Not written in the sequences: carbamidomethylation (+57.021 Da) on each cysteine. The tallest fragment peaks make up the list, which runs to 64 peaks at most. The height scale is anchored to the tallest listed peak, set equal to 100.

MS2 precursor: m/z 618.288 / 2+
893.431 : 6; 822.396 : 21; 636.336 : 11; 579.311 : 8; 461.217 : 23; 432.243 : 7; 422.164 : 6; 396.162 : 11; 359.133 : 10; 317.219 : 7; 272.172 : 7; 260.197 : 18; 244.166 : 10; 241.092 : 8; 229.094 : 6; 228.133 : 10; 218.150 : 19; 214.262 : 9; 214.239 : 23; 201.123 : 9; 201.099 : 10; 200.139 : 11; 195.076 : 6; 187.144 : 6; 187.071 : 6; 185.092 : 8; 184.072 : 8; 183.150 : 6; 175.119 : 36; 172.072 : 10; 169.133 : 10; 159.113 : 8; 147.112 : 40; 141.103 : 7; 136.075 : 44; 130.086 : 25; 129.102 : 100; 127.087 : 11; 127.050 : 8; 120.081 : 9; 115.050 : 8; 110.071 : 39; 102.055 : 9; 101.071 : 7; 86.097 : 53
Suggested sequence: GGGGGGAGEGFDVAK - confident
Chemical formula: C51H78N16O20 | Theoretical neutral mass: 1234.5578 Da | Cleavages seen: 11 of 14 | Protein's organism: Dreissena polymorpha | Precursor neutral mass: 1234.561 Da
Peak annotations: 129.102: y1-H2O, 147.112: y1, 130.086: y1-NH3, 822.396: y8, 218.150: y2, 636.336: y6, 200.139: y2-H2O, 396.162: b7-H2O, 172.072: b3, 201.099: a4, 102.055: imm E, 201.123: y2-NH3, 120.081: imm F, 579.311: y5, 115.050: b2, 432.243: y4, 317.219: y3, 893.431: y9, 229.094: b4

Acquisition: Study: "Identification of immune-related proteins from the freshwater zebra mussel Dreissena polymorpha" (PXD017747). Taxon: Dreissena polymorpha. Proteolysis: trypsin. Spectra from Q Exactive HF.